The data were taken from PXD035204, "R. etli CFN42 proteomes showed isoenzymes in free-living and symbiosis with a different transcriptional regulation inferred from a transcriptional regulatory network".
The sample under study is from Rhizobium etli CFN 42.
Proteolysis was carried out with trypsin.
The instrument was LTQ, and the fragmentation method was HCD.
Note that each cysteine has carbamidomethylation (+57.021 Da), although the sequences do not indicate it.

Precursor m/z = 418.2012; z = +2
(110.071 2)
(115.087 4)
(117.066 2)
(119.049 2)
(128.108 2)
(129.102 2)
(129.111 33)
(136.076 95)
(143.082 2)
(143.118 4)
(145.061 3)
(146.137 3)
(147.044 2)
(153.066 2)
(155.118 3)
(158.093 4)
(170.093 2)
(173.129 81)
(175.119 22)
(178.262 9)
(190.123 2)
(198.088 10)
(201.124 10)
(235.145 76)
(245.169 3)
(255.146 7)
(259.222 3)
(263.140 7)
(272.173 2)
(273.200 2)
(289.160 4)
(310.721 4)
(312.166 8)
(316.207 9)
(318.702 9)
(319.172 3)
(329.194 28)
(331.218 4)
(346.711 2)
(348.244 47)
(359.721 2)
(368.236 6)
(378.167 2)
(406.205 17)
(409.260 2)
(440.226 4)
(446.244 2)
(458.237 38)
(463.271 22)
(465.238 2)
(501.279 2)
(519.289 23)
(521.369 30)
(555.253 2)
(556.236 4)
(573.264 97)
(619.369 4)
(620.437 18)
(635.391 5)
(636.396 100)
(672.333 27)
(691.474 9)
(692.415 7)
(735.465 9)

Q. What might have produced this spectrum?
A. YVDEGPR
Confidence: confident, 99%
Alternatives: none

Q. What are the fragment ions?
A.
m/z 573.264: y5+
m/z 136.076: Y immonium
m/z 235.145: a2+
m/z 458.237: y4+
m/z 329.194: y3+
m/z 672.333: y6+
m/z 175.119: y1+
m/z 312.166: y3-NH3+
m/z 263.140: b2+
m/z 255.146: y2-NH3+
m/z 556.236: y5-NH3+
m/z 440.226: y4-H2O+
m/z 158.093: y1-NH3+
m/z 555.253: y5-H2O+
m/z 272.173: y2+
m/z 378.167: b3+

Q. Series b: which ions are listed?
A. b2 and b3.

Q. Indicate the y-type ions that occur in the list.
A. y1, y2, y3, y4, y5 and y6.

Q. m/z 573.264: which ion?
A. Identity of m/z 573.264: y5+ - the last 5 residues (DEGPR), charge 1+.

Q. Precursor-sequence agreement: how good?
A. Theoretical m/z 418.2009; mass error +0.8 ppm.